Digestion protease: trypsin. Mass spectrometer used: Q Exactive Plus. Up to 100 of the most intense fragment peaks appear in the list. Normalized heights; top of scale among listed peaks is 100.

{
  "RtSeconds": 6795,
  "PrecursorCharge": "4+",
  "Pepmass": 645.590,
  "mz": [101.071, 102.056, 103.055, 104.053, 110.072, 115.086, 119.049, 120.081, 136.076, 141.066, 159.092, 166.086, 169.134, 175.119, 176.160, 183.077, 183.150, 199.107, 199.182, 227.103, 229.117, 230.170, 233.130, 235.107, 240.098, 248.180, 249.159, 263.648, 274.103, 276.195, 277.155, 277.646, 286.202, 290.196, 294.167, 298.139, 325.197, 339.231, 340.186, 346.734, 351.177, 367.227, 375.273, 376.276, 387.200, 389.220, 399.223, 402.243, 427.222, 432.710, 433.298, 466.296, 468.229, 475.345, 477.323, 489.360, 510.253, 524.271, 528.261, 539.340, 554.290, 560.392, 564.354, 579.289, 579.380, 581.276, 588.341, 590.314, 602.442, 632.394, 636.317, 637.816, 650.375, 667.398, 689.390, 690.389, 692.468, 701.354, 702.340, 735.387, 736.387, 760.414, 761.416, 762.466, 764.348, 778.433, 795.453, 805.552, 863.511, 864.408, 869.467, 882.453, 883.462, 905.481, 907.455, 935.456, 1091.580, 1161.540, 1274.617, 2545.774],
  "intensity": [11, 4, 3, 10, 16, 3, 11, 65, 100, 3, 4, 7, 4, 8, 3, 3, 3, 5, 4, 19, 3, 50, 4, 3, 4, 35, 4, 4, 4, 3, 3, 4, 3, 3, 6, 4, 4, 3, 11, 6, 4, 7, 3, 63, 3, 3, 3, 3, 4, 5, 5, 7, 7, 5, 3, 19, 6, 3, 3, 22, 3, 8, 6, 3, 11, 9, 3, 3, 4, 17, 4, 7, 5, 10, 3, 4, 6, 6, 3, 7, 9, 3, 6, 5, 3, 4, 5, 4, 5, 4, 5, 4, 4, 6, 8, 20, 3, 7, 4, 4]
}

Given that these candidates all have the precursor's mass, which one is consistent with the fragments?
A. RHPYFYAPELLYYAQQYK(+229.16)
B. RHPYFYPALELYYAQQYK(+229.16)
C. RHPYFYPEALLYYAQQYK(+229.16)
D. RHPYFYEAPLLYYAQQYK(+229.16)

A fits best. b and y ions matched in the spectrum: 17 for A, 13 for B, 15 for C and 15 for D.

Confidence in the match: very strong
Identified fragments: [(376.276, "y1"), (539.340, "y2"), (667.398, "y3"), (795.453, "y4"), (294.167, "b2"), (554.290, "b4"), (277.646, "b4(2+)"), (701.354, "b5"), (351.177, "b5(2+)"), (864.408, "b6"), (432.710, "b6(2+)"), (935.456, "b7"), (468.229, "b7(2+)"), (1161.540, "b9"), (581.276, "b9(2+)"), (1274.617, "b10"), (637.816, "b10(2+)"), (650.375, "y3-NH3"), (778.433, "y4-NH3"), (907.455, "a7"), (199.107, "internal PE-CO"), (227.103, "internal PE"), (235.107, "internal YA"), (249.159, "internal LY-CO"), (277.155, "internal LY"), (298.139, "internal APE"), (340.186, "internal PEL"), (101.071, "immonium Q"), (102.056, "immonium E"), (110.072, "immonium H"), (120.081, "immonium F"), (136.076, "immonium Y"), (230.170, "intact tag")]